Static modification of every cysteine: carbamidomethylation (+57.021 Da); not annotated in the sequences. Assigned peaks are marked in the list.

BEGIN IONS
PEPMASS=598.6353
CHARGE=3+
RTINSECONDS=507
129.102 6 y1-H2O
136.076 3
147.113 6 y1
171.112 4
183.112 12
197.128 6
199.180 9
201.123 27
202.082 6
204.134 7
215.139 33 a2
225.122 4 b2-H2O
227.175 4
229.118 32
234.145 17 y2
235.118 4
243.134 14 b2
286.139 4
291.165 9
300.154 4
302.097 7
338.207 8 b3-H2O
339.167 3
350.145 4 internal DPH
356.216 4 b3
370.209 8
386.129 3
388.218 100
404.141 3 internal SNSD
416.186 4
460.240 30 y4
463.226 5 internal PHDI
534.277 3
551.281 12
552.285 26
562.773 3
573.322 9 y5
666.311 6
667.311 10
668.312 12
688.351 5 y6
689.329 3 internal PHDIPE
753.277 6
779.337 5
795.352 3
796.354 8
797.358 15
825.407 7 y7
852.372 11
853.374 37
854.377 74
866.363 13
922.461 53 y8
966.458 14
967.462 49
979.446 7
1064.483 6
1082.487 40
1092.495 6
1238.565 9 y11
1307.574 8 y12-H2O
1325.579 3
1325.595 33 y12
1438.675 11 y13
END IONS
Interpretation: EILLSNSDPHDIPESK (99%)
Formula: C77H124N20O29; Explained intensity: 30%; Cleavages seen: 11 of 15; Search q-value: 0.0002; Precursor neutral mass: 1792.884 Da; Residues whose order the peaks leave open: E1-I2, N6-D8, P13-E14

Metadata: The peptides result from digestion with trypsin. Spectrometer: Orbitrap Fusion Lumos.